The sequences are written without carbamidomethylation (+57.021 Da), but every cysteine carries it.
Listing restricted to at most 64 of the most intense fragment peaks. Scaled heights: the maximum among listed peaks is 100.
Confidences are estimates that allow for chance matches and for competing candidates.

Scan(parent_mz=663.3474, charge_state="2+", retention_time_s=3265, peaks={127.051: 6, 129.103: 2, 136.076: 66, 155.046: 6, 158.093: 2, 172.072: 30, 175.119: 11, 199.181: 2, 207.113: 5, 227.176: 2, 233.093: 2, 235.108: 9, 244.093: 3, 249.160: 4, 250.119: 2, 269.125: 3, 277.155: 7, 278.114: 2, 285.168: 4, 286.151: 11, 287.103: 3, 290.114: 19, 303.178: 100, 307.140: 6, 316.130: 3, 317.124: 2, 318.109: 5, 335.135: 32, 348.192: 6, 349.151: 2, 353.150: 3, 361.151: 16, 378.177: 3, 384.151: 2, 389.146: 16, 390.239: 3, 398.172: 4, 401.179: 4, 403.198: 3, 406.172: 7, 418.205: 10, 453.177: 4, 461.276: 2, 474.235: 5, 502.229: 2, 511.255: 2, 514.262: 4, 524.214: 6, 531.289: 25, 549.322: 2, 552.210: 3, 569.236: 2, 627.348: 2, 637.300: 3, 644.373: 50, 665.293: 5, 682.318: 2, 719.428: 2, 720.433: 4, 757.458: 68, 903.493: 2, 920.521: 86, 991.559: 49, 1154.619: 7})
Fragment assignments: 175.12 is y1+ +R | 303.18 is y2+ +Q | 418.21 is y3+ +D | 531.29 is y4+ +I | 644.37 is y5+ +I | 757.46 is y6+ +L | 920.52 is y7+ +Y | 991.56 is y8+ +A | 1154.62 is y9+ +Y | 172.07 is b2+ +GN | 335.14 is b3+ +Y | 406.17 is b4+ +A | 569.24 is b5+ +Y | 682.32 is b6+ +L | 158.09 is y1-NH3+ | 285.17 is y2-H2O+ | 286.15 is y2-NH3+ | 401.18 is y3-NH3+ | 514.26 is y4-NH3+ | 627.35 is y5-NH3+ | 903.49 is y7-NH3+ | 155.05 is b2-NH3+ | 317.12 is b3-H2O+ | 318.11 is b3-NH3+ | 389.15 is b4-NH3+ | 552.21 is b5-NH3+ | 665.29 is b6-NH3+ | 307.14 is a3+ | 378.18 is a4+ | 199.18 is internal LI-CO | 207.11 is internal YA-CO | 227.18 is internal LI | 235.11 is internal YA | 244.09 is internal DQ | 249.16 is internal YL-CO | 250.12 is internal NY-CO | 277.16 is internal YL | 278.11 is internal NY | 348.19 is internal AYL | 349.15 is internal NYA | 390.24 is internal YLI | 398.17 is internal YAY | 461.28 is internal AYLI | 511.26 is internal YAYL | 136.08 is Imm-Y
ID: GNYAYLIIDQR (99%)
Chemical formula: C60H92N16O18
Matched intensity: 88%
Bond coverage: 9 of 10
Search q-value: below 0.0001

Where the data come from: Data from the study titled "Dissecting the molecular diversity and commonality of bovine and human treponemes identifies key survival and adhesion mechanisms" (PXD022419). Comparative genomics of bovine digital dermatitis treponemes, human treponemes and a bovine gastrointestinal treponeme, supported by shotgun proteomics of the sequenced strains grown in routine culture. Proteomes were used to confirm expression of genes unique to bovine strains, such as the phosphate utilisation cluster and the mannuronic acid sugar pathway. Experimental condition: organism: Treponema phagedenis; material: cell pellet. Protease for the digest: trypsin. Acquisition was done on Q Exactive.